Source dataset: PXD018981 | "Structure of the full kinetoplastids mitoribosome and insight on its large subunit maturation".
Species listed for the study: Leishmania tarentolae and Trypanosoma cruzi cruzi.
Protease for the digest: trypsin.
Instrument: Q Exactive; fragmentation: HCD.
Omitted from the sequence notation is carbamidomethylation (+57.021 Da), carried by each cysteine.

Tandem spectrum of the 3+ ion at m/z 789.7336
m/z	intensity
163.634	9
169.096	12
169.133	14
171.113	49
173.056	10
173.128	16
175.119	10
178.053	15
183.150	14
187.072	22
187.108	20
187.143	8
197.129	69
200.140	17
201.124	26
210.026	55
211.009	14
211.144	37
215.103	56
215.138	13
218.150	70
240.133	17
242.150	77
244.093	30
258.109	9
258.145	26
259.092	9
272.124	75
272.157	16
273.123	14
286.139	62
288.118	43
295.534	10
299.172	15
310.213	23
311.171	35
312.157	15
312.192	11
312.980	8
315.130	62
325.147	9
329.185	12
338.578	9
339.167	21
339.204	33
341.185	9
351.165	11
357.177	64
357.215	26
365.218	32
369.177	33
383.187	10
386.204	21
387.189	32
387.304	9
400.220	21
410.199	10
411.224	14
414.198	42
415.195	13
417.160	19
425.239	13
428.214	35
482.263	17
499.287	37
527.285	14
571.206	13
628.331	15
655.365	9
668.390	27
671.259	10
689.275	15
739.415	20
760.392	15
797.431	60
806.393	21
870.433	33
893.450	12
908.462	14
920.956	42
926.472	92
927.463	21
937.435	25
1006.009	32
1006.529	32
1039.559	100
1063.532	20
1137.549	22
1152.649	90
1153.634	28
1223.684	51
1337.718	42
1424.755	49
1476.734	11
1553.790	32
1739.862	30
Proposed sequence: AAVDGITGEESNALLEERFFAK (firm, 98%)
Mods: none; Chemical formula: C104H163N27O36; Calculated monoisotopic mass: 2366.1754 Da; Explained intensity: 63%; Bonds covered: 16 of 21; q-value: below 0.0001; Species: Leishmania tarentolae; Measured neutral mass: 2366.179 Da
Interpreted peaks:
218.150,y2
365.218,y3
668.390,y5
797.431,y6
926.472,y7
1039.559,y8
1152.649,y9
1223.684,y10
1337.718,y11
1424.755,y12
1553.790,y13
1739.862,y15
870.433,y15^2
920.956,y16^2
1006.009,y18^2
1063.532,y19^2
242.150,b3
357.177,b4
414.198,b5
527.285,b6
628.331,b7
200.140,y2-18
201.124,y2-17
908.462,y7-18
339.167,b4-18
329.185,a4
386.204,a5
499.287,a6
171.113,int(AV)
173.056,int(DG)
187.072,int(GE)
187.108,int(VD-28)
187.143,int(IT-28)
197.129,int(IT-18)
215.103,int(VD)
215.138,int(IT)
259.092,int(EE)
272.124,int(VDG)
286.139,int(AVD)
288.118,int(TGE)
299.172,int(NAL)
387.189,int(DGIT)
415.195,int(EER)
417.160,int(TGEE)